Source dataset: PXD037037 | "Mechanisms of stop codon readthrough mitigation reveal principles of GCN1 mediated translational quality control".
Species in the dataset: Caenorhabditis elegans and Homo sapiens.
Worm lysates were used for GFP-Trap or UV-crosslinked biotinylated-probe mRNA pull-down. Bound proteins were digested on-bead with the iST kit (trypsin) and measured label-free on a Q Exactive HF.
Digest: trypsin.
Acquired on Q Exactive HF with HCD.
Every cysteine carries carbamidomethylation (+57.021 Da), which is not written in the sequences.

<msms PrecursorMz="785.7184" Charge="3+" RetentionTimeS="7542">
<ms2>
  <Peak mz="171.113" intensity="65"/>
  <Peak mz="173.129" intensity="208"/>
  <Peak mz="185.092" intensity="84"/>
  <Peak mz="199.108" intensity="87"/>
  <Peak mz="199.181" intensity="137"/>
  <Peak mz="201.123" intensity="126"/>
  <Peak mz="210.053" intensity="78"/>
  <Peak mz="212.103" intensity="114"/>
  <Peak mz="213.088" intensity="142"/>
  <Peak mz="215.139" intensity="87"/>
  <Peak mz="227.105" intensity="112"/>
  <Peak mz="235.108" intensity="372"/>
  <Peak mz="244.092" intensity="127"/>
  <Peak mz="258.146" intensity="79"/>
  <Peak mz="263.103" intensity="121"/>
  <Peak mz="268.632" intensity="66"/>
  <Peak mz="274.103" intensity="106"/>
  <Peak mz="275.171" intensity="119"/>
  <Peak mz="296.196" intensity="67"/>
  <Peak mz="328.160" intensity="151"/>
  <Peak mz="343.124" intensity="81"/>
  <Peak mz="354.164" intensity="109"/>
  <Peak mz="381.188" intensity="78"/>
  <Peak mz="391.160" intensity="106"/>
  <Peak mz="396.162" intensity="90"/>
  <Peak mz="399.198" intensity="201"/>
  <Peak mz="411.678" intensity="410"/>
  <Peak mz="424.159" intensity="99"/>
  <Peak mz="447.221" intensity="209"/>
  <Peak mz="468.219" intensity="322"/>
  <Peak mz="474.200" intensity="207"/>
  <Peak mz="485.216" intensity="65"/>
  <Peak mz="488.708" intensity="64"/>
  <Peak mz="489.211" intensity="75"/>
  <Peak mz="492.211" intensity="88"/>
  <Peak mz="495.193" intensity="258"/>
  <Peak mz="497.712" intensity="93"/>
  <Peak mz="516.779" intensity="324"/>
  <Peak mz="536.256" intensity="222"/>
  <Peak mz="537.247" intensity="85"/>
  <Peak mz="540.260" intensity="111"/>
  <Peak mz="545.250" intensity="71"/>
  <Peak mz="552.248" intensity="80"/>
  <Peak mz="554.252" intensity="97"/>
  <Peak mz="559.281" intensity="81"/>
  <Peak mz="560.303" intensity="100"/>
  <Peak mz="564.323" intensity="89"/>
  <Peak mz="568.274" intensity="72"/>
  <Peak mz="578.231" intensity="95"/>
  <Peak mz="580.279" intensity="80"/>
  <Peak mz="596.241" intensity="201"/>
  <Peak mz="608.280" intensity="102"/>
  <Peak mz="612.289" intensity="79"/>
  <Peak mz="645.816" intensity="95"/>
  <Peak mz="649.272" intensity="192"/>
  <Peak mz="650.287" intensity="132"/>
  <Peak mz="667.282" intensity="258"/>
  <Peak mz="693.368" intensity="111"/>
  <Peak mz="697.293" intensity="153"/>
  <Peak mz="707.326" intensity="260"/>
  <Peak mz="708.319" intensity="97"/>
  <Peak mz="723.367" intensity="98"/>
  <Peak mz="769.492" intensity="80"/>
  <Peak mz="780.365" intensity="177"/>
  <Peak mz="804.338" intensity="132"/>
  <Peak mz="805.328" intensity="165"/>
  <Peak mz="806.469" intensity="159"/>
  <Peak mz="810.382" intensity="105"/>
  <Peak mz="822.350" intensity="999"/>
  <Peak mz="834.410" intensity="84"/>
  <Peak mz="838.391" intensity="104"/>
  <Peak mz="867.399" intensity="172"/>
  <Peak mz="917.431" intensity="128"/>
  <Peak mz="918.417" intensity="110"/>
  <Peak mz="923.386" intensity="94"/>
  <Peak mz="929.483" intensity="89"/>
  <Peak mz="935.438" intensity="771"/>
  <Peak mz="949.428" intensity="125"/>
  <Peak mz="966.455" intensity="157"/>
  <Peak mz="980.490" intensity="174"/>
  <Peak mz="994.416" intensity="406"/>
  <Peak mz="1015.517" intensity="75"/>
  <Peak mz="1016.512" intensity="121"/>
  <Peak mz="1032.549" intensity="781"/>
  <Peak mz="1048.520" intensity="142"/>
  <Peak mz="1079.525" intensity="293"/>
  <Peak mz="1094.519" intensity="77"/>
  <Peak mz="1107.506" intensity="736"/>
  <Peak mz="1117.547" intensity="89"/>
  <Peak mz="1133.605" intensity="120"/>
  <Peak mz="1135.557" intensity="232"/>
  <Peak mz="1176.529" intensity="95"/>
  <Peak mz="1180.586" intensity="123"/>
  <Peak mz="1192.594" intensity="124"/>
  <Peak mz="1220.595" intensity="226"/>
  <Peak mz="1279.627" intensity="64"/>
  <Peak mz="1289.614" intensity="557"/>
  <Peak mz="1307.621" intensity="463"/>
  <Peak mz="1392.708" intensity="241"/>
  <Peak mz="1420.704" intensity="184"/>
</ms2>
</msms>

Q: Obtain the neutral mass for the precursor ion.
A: Computed: 2354.133 Da. Method: (m/z − 1.00728) × 3.

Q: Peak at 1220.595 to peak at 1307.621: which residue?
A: Peak-to-peak difference 87.026; matches serine (S), residue mass 87.032.

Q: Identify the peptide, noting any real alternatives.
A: GDTSGAYRDALLSIIN(+0.98)GNHATAH
Probability correct: 0.98

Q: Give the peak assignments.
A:
y3	328.16
y4	399.20
y5	536.26
y5++	268.63
y7	707.33
y7++	354.16
y8	822.35
y8++	411.68
y9	935.44
y9++	468.22
y10	1048.52
y11	1135.56
y11++	568.27
b3	274.10
b9	923.39
b10	994.42
b10++	497.71
b11	1107.51
b11++	554.25
b12	1220.60
b13	1307.62
b14	1420.70
y4-H2O	381.19
y8-H2O	804.34
y8-NH3	805.33
y9-H2O	917.43
y9-NH3	918.42
y11-H2O	1117.55
y11-H2O++	559.28
b4-H2O	343.12
b8-NH3++	396.16
b10-H2O++	488.71
b11-H2O++	545.25
b13-H2O	1289.61
a12	1192.59
a13	1279.63
a14	1392.71
int(LS-CO)	173.13
int(LS)	201.12
int(AY)	235.11
int(N(+0.98)GNH)	424.16
b10-H2O++ M+1	489.21